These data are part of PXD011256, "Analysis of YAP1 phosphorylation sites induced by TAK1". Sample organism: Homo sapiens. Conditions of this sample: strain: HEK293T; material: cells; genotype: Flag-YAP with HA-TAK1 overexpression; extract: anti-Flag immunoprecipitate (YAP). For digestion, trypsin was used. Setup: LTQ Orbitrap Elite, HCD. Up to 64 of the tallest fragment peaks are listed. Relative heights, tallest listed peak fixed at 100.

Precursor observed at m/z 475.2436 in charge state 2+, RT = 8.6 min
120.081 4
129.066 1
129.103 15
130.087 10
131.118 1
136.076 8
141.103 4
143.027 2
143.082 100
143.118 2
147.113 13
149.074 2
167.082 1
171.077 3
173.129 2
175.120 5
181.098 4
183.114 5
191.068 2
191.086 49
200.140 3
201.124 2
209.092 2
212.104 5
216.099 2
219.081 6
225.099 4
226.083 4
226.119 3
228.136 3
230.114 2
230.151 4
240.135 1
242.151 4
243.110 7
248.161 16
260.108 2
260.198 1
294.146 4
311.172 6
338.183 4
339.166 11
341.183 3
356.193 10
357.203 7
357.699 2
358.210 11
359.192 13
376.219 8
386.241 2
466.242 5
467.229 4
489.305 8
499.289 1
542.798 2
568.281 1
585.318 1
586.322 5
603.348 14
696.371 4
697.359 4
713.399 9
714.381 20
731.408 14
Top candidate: SMQNLQTK
Assignment confidence: 99%
Formula: C38H68N12O14S; Precursor error: +2.9 ppm; Matched intensity: 55%; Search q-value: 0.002; Organism: Homo sapiens
Fragment annotation: 129.10: y1-H2O | 130.09: y1-NH3 | 147.11: y1 | 191.09: a2 | 200.14: int. NL-CO | 212.10: int. QT-H2O | 219.08: b2 | 228.14: int. NL | 230.11: int. QT | 230.15: y2-H2O | 242.15: int. LQ | 243.11: int. QN | 248.16: y2 | 260.11: int. MQ | 356.19: int. QNL | 357.20: y6-H2O²⁺ | 358.21: y3-H2O | 359.19: y3-NH3 | 376.22: y3 | 466.24: precursor-H2O²⁺ | 489.31: y4 | 586.32: y5-NH3 | 603.35: y5 | 713.40: y6-H2O | 714.38: y6-NH3 | 731.41: y6